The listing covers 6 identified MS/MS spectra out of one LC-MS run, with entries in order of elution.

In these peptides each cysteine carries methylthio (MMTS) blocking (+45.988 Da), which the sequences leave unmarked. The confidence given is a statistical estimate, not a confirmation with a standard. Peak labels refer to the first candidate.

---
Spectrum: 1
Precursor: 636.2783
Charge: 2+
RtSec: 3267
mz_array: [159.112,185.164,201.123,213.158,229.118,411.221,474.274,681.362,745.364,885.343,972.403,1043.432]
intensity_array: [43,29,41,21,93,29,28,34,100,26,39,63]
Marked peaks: y4 474.274; y8 972.403; y9 +A 1043.432; b2 +VE 229.118; a2 201.123
Call: VEASCFDGNKR
How sure: 0.90
Modifications: only the fixed ones | Share of listed intensity explained: 48% | Precursor neutral mass: 1270.542 Da

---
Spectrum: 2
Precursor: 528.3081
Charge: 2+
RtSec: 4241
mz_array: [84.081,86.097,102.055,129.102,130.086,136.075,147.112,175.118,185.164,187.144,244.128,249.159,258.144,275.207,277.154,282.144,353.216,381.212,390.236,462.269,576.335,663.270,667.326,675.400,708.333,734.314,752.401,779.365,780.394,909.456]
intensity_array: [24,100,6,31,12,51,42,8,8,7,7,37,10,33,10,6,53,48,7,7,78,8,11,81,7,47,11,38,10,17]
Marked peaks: y1 +K 147.112; y2 +K 275.207; y3 +D 390.236; y5 +SV 576.335; y6 +V 675.400; b3 +[-17.0265]-QGL 282.144; b4 +V 381.212; y1-H2O 129.102; y1-NH3 130.086; b5-H2O 462.269; a4 353.216; int(DK) 244.128; imm K-NH3 84.081; imm L/I 86.097
Call: [-17.0265]-QGLVVSVDKK
How sure: 0.99
Modifications: cyclisation to pyroglutamate on the N-terminus | Share of listed intensity explained: 65% | Precursor neutral mass: 1054.602 Da

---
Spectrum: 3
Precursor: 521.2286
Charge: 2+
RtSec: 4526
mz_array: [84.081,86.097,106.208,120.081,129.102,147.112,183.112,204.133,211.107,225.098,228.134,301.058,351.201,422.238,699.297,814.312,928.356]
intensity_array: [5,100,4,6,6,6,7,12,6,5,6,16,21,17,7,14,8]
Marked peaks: y1 +K 147.112; y2 +G 204.133; y3 +F 351.201; y4 +A 422.238; y6 +CQ 699.297; y7 +D 814.312; y8 +N 928.356; b2 +LN 228.134; y1-H2O 129.102; b2-NH3 211.107; imm K-NH3 84.081; imm L/I 86.097; imm F 120.081
Call: LNDCQAFGK
How sure: 0.99
Modifications: only the fixed ones | Share of listed intensity explained: 87% | Precursor neutral mass: 1040.443 Da

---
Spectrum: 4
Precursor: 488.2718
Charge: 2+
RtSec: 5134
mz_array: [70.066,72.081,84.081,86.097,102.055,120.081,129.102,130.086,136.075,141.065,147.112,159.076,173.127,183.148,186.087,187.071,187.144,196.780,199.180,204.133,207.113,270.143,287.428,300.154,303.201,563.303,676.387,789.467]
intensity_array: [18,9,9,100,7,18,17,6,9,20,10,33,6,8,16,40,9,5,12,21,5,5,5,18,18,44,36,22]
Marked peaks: y1 +K 147.112; y5 563.303; y6 +L 676.387; y7 +L 789.467; b2 +GE 187.071; b3 +L 300.154; y1-H2O 129.102; y1-NH3 130.086; a2 159.076; imm K-NH3 84.081; imm L/I 86.097; imm E 102.055
Call: GELLSSLEK
How sure: 0.99
Modifications: none | Share of listed intensity explained: 65% | Precursor neutral mass: 974.529 Da

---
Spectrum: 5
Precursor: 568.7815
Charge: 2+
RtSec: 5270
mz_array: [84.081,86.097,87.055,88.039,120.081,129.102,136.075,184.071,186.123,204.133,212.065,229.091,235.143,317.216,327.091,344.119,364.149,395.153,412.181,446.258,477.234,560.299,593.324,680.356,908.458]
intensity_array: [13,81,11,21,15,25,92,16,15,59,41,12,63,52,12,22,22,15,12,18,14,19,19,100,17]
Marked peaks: y2 +GK 204.133; y3 +I 317.216; y4 +E 446.258; y5 +F 593.324; y6 +S 680.356; y8 +DI 908.458; b2 +NN 229.091; b3 +D 344.119; y1-H2O 129.102; y2-H2O 186.123; b2-NH3 212.065; b3-NH3 327.091; a1 87.055; int(SFE) 364.149; int(ISFE) 477.234; imm K-NH3 84.081; imm L/I 86.097; imm D 88.039; imm F 120.081
Call: NNDISFEIGK
How sure: 0.99
Modifications: none | Share of listed intensity explained: 72% | Precursor neutral mass: 1135.548 Da

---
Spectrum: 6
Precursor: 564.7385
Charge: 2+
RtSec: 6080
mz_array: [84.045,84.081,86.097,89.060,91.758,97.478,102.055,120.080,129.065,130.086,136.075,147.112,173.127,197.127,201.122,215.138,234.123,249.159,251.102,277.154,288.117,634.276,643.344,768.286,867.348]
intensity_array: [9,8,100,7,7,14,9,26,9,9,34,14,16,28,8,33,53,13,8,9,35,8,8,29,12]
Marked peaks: y1 +K 147.112; y6 768.286; b7 867.348; y1-NH3 130.086; a2 234.123; imm E-H2O 84.045; imm K-NH3 84.081; imm L/I 86.097; imm E 102.055; imm F 120.080
Call: NFVIDECDK
How sure: 0.90
Modifications: only the fixed ones | Share of listed intensity explained: 53% | Precursor neutral mass: 1127.462 Da

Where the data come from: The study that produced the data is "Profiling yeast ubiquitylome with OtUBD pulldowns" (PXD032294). organism=Saccharomyces cerevisiae. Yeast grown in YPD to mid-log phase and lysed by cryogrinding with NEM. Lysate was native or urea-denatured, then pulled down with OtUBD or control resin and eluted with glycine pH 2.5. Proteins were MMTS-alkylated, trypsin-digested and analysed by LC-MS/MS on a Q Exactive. Sample details: material: whole cell lysate, affinity pulldown eluate; medium: YPD; time: mid-exponential phase. Proteins were subjected to digestion with trypsin. These spectra were measured on Q Exactive.